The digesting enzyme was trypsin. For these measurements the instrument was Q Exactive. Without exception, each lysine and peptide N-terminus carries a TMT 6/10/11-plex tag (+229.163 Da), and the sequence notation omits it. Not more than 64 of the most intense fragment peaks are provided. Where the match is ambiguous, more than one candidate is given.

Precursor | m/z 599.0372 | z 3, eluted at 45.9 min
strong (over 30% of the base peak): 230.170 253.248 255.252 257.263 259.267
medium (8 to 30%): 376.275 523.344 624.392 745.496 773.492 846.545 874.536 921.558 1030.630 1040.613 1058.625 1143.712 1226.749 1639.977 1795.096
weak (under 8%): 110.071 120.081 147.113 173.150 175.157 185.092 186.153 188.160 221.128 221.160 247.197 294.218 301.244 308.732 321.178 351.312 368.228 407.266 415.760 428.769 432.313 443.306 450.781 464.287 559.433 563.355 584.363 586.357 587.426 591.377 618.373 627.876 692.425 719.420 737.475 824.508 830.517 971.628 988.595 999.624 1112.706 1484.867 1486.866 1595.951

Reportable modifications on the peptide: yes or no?
None to report.

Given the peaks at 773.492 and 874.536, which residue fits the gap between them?
A residue mass of 101.048, that of threonine (T), matches the observed gap of 101.044.

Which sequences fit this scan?
KGETPSITFK (99%)

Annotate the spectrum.
376.28 y(1), 523.34 y(2), 624.39 y(3), 737.48 y(4), 824.51 y(5), 921.56 y(6), 587.43 b(1), 294.22 b(1)++, 773.49 b(3), 874.54 b(4), 1058.63 b(6), 586.36 b(7)++, 428.77 b(4)-H2O++, 1040.61 b(6)-H2O, 627.88 b(8)-H2O++, 559.43 a(1), 745.50 a(3), 846.55 a(4), 1030.63 a(6), 1795.10 prec, 120.08 immonium F, 230.17 cleaved tag

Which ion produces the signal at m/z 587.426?
Ion b(1) is the peak at m/z 587.426: the first residue (K), charge 1+.